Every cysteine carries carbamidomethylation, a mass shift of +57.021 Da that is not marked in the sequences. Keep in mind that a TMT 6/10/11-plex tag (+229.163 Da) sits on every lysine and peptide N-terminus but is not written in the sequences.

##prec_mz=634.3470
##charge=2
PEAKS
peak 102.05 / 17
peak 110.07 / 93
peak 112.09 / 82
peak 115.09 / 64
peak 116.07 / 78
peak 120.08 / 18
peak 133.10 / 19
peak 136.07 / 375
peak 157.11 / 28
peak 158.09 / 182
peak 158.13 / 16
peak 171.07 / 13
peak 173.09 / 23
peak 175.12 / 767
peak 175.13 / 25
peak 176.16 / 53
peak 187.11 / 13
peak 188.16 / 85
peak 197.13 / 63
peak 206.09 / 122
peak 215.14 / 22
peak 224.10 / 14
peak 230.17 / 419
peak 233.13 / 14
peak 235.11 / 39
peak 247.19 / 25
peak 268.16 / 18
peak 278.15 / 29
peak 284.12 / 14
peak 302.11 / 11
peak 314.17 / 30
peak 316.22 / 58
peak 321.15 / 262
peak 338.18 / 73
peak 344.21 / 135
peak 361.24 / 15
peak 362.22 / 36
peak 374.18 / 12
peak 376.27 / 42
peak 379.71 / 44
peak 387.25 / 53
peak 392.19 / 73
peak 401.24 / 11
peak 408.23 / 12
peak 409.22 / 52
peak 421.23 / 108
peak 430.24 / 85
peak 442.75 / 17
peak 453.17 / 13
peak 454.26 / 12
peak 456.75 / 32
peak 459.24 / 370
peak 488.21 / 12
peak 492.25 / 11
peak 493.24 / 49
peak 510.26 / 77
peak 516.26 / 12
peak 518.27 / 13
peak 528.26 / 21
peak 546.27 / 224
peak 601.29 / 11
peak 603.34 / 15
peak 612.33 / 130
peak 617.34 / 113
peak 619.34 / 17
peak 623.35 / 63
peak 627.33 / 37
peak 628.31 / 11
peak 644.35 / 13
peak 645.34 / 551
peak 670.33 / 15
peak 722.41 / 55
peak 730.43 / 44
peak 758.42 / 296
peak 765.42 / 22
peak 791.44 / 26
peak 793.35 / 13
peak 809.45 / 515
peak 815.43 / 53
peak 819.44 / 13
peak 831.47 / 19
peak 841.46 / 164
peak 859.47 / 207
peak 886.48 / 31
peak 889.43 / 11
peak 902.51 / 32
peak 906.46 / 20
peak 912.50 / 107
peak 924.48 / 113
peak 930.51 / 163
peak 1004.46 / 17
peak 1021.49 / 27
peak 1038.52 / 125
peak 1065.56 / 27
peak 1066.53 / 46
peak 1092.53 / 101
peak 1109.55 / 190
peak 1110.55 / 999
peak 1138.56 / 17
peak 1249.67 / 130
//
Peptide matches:
#1 NDSVITAYR (firm, 99%)
PTMs: only the fixed ones
Chemical formula: C52[13C]4H91N14[15N]O18
Error: +1.8 ppm
Share of listed intensity explained: 64%
Backbone bonds with an ion: 8 of 8
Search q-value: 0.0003
From protein: Pyruvate dehydrogenase E1 component subunit alpha (NEMVEDRAFT_v1g233533, A7SRY1)
Protein positions: 114-122
Organism: Nematostella vectensis
Order not fixed by the main ion series: none
Ion assignments: 175.12 y1, 338.18 y2, 409.22 y3, 510.26 y4, 623.35 y5, 722.41 y6, 809.45 y7, 924.48 y8, 344.21 b1, 459.24 b2, 546.27 b3, 645.34 b4, 758.42 b5, 859.47 b6, 930.51 b7, 157.11 y1-18, 158.09 y1-17, 321.15 y2-17, 392.19 y3-17, 492.25 y4-18, 493.24 y4-17, 791.44 y7-18, 906.46 y8-18, 528.26 b3-18, 627.33 b4-18, 628.31 b4-17, 841.46 b6-18, 912.50 b7-18, 316.22 a1, 518.27 a3, 617.34 a4, 730.43 a5, 831.47 a6, 902.51 a7, 173.09 int TA, 187.11 int SV, 197.13 int IT-18, 215.14 int IT, 235.11 int AY, 401.24 int SVIT, 112.09 Imm-R-17, 136.07 Imm-Y, 230.17 intact tag

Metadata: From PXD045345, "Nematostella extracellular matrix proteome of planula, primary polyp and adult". Organism(s): Nematostella vectensis. Sample details: material: decellularized mesoglea (extracellular matrix). The protease here was trypsin. Acquisition instrument: Q Exactive.